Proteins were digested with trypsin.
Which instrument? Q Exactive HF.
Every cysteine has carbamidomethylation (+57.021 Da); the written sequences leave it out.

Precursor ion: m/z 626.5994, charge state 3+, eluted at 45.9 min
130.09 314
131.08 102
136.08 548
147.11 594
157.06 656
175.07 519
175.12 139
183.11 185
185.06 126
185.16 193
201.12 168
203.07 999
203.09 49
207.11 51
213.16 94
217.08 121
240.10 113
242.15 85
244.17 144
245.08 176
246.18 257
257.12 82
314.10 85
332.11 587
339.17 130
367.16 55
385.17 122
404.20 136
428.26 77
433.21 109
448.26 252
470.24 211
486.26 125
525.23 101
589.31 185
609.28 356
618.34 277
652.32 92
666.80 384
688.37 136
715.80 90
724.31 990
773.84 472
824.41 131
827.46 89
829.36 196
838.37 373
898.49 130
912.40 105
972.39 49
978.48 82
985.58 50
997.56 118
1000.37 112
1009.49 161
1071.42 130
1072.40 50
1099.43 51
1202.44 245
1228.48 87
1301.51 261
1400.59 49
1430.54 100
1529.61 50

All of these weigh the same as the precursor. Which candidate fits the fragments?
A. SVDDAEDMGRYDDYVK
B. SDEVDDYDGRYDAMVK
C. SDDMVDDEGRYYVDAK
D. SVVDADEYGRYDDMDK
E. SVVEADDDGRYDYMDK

The answer is B. Matched b and y ion counts: 2 for A, 12 for B, 3 for C, 1 for D and 2 for E.

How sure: 0.99
Matched peaks: y1 at 147.11 | y2 at 246.18 | y4 at 448.26 | y8++ at 470.24 | y10++ at 609.28 | y11++ at 666.80 | y12++ at 724.31 | y13++ at 773.84 | y14++ at 838.37 | b2 at 203.07 | b3 at 332.11 | b12 at 1430.54 | y1-NH3 at 130.09 | y7-NH3++ at 433.21 | y12-NH3++ at 715.80 | y14-H2O++ at 829.36 | b2-H2O at 185.06 | b3-H2O at 314.10 | a2 at 175.07 | internal AM at 203.09 | internal DE-CO at 217.08 | internal DE at 245.08 | imm Y at 136.08